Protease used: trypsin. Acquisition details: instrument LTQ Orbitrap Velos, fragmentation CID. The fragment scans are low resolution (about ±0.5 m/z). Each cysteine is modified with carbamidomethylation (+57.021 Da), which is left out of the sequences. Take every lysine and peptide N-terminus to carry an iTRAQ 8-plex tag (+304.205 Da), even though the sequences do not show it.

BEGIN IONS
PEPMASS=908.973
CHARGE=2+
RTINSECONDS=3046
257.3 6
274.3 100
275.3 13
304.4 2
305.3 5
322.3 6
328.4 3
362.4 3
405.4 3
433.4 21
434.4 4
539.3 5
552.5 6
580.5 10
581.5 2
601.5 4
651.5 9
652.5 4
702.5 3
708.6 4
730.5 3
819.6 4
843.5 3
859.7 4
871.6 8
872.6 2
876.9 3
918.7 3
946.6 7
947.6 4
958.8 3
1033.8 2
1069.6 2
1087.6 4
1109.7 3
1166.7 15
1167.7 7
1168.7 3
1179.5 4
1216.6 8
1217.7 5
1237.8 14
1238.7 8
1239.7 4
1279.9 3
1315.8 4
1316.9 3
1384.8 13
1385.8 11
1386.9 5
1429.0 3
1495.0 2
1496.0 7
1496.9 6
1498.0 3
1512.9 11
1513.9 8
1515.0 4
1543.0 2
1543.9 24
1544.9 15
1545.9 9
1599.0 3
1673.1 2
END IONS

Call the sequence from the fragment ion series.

From precursor m/z 908.973 and charge 2+, the neutral mass comes to 1815.931 Da.

For the y series, read from the C-terminus and start from water plus a proton (19.018):
y2 274.3: +255.3 = a mass that would fit R + V
y ion 601.5: +327.2 = a gap, not read here
y ion 730.5: +129.0 = E
y ion 859.7: +129.2 = E
y ion 946.6: +86.9 = S
y ion 1109.7: +163.1 = Y
y ion 1166.7: +57.0 = G
y ion 1237.8: +71.1 = A
y ion 1384.8: +147.0 = F
Remaining mass between the last y ion and MH+: 432.1 = Q with the terminal +304.21

b series from the N-terminal end, starting value H+ (1.007):
b1 433.4: +432.4 = Q with the terminal +304.21
b2 580.5: +147.1 = F
b3 651.5: +71.0 = A
b4 708.6: +57.1 = G
b5 871.6: +163.0 = Y
b6 958.8: +87.2 = S
b7 1087.6: +128.8 = E
b8 1216.6: +129.0 = E
b9 1315.8: +99.2 = V
b11 1543.9: +228.1 = a mass that would fit D + L/I, or E + V, or M + P, or N + N
Subtract the last b ion from the whole peptide (MH+, less water): 255.0 = a mass that would fit R + V

From these steps alone: QFAGYSEEV[gap 228.1][gap 255.3].

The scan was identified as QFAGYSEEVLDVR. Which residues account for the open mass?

The gap of 228.1 is LD, calculated 228.111.
The gap of 255.3 is VR, calculated 255.170.
The peptide's calculated mass is 1815.931 Da.

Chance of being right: 99%
Peak identities:
- 274.3: y2
- 601.5: y5
- 730.5: y6
- 859.7: y7
- 946.6: y8
- 1109.7: y9
- 1166.7: y10
- 1237.8: y11
- 1384.8: y12
- 433.4: b1
- 580.5: b2
- 651.5: b3
- 708.6: b4
- 871.6: b5
- 958.8: b6
- 1087.6: b7
- 1216.6: b8
- 1315.8: b9
- 1543.9: b11
- 257.3: y2-17
- 1069.6: b7-18
- 405.4: a1
- 552.5: a2
- 434.4: b1 13C
- 581.5: b2 13C
- 652.5: b3 13C
- 872.6: b5 13C
- 947.6: y8 13C
- 1167.7: y10 13C
- 1217.7: b8 13C
- 1238.7: y11 13C
- 1316.9: b9 13C
- 1385.8: y12 13C
- 1544.9: b11 13C